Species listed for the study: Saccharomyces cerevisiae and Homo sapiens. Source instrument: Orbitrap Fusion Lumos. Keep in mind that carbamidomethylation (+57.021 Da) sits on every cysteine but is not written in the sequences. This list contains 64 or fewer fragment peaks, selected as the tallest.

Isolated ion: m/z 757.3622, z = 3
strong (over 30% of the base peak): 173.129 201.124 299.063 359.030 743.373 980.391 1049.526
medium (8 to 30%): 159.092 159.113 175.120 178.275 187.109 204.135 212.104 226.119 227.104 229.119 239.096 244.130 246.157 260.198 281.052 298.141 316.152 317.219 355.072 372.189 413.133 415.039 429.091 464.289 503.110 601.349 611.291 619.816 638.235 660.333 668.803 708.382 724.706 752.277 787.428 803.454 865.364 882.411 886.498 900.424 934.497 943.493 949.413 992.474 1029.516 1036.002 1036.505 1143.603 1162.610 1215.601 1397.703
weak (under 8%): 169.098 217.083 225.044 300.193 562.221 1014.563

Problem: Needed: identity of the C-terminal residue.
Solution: K = lysine.

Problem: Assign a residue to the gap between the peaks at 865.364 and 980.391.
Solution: A residue mass of 115.027, that of aspartate (D), matches the observed gap of 115.027.

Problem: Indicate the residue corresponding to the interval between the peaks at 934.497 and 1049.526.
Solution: A difference of 115.029 is observed; it matches aspartate (D), residue mass 115.027.

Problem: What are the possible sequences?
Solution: ARS(ph)NENLDKIDMSLDDIIK
ID confidence: 99%

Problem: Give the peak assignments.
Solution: y9 = 1049.526 | b8 = 980.391 | y10 = 1162.610 | b16²⁺ = 949.413 | b7 = 865.364 | y8 = 934.497 | b8-H3PO4 = 882.411 | parent-H3PO4³⁺ = 724.706 | b16-H3PO4²⁺ = 900.424 | b11²⁺ = 668.803 | b6 = 752.277 | int(SLD-H2O) = 298.141 | y7 = 803.454 | y2 = 260.198 | b10²⁺ = 611.291 | int(SLD) = 316.152 | b5 = 638.235 | b11-H3PO4²⁺ = 619.816